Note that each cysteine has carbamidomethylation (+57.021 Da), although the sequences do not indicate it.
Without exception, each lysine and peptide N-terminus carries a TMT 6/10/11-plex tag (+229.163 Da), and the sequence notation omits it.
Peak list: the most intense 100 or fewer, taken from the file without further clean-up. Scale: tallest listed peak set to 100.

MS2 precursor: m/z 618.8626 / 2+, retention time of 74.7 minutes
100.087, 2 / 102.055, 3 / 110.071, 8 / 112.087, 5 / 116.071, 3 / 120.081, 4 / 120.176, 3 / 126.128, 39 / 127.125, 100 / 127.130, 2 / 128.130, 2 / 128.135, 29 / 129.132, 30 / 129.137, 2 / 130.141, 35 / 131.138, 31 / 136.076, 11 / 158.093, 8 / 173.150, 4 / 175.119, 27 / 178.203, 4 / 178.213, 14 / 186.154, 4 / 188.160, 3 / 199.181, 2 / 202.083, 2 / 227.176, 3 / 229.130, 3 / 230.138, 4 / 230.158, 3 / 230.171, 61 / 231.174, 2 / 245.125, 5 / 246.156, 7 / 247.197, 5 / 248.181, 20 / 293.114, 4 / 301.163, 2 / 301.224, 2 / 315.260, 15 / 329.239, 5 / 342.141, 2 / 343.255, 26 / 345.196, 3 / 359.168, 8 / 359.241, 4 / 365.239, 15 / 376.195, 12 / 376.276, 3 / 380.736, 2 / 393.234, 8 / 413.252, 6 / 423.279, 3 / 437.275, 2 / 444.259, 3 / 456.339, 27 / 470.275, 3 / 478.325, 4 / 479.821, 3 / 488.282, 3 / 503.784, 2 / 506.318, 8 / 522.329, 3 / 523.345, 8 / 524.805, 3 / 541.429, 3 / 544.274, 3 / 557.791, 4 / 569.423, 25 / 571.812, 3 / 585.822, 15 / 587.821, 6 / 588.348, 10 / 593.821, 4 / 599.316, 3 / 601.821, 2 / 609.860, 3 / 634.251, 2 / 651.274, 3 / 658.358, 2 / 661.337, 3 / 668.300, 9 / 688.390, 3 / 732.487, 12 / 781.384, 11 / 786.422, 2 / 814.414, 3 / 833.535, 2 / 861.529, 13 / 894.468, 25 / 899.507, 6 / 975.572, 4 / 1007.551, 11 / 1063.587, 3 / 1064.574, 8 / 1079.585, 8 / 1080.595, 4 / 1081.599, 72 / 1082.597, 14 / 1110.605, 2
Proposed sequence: not identified

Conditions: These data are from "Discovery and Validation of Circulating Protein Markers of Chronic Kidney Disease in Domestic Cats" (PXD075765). This one is from Felis catus. Digestion was done with trypsin. Instrument for these spectra: Orbitrap Fusion Lumos.